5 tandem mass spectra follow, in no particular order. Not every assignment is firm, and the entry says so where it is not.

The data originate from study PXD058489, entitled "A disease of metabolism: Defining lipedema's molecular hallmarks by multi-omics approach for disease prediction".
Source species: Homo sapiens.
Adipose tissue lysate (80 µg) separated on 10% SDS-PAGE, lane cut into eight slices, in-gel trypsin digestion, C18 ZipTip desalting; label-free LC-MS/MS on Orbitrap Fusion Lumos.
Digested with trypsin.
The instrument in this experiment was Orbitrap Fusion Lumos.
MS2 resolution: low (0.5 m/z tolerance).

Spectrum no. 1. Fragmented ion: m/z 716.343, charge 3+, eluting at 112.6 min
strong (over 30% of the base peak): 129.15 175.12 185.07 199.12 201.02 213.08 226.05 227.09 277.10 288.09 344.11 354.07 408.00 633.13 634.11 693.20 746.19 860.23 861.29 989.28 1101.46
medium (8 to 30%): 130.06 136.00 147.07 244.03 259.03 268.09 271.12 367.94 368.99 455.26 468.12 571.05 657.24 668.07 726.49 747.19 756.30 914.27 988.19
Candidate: M(+15.99)EMPSTPQQLQNLTEDIR (98%)
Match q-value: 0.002; Organism: Homo sapiens; Measured neutral mass: 2146.007 Da
Fragment annotation:
y1 175.12
y2 288.09
y5 633.13
y6 746.19
y7 860.23
y8 988.19
y9 1101.46
b2 277.10
b3 408.00
b6 693.20
y2-NH3 271.12
b2-H2O 259.03
b10-H2O++ 571.05
y7 isotope 861.29

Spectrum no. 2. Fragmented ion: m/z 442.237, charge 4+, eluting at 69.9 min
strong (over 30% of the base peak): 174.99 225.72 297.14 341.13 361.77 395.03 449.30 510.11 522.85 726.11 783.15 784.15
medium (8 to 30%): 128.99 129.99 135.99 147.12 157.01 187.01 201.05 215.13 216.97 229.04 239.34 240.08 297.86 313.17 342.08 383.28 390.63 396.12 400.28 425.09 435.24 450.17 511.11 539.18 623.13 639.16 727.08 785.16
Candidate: RLAHDEFPMLPQRR (99%)
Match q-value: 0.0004; Organism: Homo sapiens; Measured neutral mass: 1764.919 Da
Fragment annotation:
y1 174.99
y7++ 449.30
y8++ 522.85
b3 341.13
b5++ 297.14
b6++ 361.77
b7++ 435.24
a1 128.99
a3 or y2-H2O 313.17

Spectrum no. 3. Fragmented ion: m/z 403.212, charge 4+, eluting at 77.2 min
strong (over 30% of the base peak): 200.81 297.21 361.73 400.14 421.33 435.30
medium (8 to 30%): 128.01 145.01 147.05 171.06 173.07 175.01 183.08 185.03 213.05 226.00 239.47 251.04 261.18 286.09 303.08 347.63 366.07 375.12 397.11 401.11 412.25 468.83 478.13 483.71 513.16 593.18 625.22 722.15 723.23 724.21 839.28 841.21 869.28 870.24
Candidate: RLAHDEFPMLPQR (99%)
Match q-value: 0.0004; Organism: Homo sapiens; Measured neutral mass: 1608.819 Da
Fragment annotation:
y1 175.01
y2 303.08
y3 400.14
y3++ 200.81
y4 513.16
b3++ 171.06
b4 478.13
b4++ 239.47
b5 593.18
b5++ 297.21
b6 722.15
b6++ 361.73
b7 869.28
b7++ 435.30
b8++ 483.71
y2-NH3 286.09
y3 isotope 401.11
b6 isotope 723.23
b7 isotope 870.24

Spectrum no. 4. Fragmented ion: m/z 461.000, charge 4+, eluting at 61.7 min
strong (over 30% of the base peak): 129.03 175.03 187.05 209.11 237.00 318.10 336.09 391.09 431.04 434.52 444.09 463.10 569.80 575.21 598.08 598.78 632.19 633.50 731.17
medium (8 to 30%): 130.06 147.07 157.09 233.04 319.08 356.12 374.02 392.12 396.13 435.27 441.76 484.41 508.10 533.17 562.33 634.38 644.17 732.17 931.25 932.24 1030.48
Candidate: HVVPAQVHVNGGALASER (99%)
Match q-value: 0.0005; Organism: Homo sapiens; Measured neutral mass: 1839.971 Da
Fragment annotation:
y1 175.03
y3 391.09
y5 575.21
b2 237.00
b3 336.09
b6 632.19
b11++ 569.80
b12++ 598.78
b13++ 633.50
y1-H2O 157.09
b3-H2O 318.10
a2 209.11
b9++ or b15+++ 484.41
y3 isotope 392.12

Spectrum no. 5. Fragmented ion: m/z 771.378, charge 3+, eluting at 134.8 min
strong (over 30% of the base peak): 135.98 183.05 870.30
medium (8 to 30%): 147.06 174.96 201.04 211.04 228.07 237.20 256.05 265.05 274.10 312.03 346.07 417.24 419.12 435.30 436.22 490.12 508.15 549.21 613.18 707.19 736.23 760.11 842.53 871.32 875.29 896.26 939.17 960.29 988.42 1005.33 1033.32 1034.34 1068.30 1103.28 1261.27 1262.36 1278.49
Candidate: DGTYAVTYVPLTAGM(+15.99)YTLTMK (75%) or DGTYAVTYVPLTAGMYTLTM(+15.99)K (10%)
Organism: Homo sapiens; Measured neutral mass: 2311.112 Da
Fragment annotation (first sequence):
y1 147.06
y8 960.29
b3 274.10
b5 508.15
b3-H2O 256.05
b4-H2O 419.12
b5-H2O 490.12
immonium Y 135.98